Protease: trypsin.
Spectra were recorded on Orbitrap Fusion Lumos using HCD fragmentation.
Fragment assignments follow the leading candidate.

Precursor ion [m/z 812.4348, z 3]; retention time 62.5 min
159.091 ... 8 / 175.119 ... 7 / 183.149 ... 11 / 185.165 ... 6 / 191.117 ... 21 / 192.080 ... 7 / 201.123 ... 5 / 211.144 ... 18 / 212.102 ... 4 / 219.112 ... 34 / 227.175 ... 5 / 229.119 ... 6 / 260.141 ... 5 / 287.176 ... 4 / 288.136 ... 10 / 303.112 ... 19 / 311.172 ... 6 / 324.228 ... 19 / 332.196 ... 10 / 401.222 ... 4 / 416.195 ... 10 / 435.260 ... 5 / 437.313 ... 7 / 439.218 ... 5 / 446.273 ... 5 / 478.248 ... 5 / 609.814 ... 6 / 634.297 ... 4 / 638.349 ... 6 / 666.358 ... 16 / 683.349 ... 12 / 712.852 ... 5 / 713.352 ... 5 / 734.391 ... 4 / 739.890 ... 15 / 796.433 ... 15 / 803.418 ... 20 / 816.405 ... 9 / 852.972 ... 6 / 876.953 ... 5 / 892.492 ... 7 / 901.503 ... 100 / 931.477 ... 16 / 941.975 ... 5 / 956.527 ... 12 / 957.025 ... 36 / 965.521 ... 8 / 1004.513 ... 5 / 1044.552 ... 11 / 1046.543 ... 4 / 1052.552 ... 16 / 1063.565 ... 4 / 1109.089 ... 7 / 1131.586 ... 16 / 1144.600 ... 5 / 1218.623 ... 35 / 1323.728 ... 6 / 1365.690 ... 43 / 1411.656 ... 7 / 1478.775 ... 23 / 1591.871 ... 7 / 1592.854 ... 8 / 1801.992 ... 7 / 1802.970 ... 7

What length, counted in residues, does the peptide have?
21 residues.

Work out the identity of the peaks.
175.12: y_1 +R
446.27: y_4 +SLA
666.36: y_6 +GY
803.42: y_7 +H
931.48: y_8 +Q
1044.55: y_9 +L
1131.59: y_10 +S
1218.62: y_11 +S
609.81: y_11++
1365.69: y_12 +F
683.35: y_12++
1478.78: y_13 +L
739.89: y_13++
1591.87: y_14 +L
796.43: y_14++
852.97: y_15++ +L
1801.99: y_16 +P
901.50: y_16++
965.52: y_17++ +Q
1052.55: y_18++ +C[+71.0371]
1109.09: y_19++ +L
1144.60: y_20++ +A
219.11: b_2 +FA
332.20: b_3 +L
634.30: b_5 +C[+71.0371]Q
892.49: y_16-H2O++
956.53: y_17-H2O++
957.03: y_17-NH3++
713.35: b_6-H2O
876.95: b_15-NH3++
191.12: a_2
183.15: int(PL-CO)
201.12: int(SL)
211.14: int(PL)
227.18: int(LL)
260.14: int(LC[+71.0371]-CO)
288.14: int(LC[+71.0371])
303.11: int(C[+71.0371]Q)
324.23: int(PLL)
416.20: int(LC[+71.0371]Q)
437.31: int(PLLL)

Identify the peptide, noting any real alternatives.
1. FALC[+71.0371]QPLLLFSSLQHGYSLAR | highly likely, 90%

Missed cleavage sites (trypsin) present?
No, none.

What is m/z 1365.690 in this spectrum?
m/z 1365.690, ion y_12, the last 12 residues (FSSLQHGYSLAR), charge 1+.

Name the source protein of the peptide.
TBC1 domain family member 24 (TBC1D24, Q9ULP9), residues 361 to 381.